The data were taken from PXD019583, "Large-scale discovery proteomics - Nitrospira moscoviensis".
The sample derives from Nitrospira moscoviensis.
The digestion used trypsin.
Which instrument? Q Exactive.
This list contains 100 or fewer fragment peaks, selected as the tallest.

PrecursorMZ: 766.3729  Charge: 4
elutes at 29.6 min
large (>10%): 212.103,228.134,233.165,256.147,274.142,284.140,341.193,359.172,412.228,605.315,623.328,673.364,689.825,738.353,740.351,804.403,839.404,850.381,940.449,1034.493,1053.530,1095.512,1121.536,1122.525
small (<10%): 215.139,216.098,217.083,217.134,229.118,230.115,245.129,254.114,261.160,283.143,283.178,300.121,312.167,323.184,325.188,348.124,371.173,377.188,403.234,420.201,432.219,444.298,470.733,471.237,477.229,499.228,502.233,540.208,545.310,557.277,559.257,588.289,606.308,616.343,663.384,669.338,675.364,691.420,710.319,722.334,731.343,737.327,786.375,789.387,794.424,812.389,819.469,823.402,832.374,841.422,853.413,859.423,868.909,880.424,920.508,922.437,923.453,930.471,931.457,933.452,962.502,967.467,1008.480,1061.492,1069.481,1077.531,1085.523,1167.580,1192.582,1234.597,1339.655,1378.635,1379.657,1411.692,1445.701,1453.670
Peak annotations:
341.193	y3
412.228	y4
623.328	y6
312.167	y6^2
738.353	y7
839.404	y8
420.201	y8^2
940.449	y9
470.733	y9^2
1053.530	y10
1167.580	y11
1411.692	y13
471.237	y13^3
1445.701	y28^2
274.142	b3
557.277	b5
323.184	y3-H2O
606.308	y6-NH3
922.437	y9-H2O
216.098	int SGA
283.143	int PNA
359.172	int PFN
371.173	int PWS
499.228	int PWSGA
Peptide: TATPWSGAGLAVHTGEDPFNITTDPNAHGK
Confidence: 0.45
Other possibilities: TATPWSGAGIAVHTGEDPFNITTDPNAHGK [0.45]
The sequence fits with Ile and with Leu.
Measured neutral mass: 3061.462 Da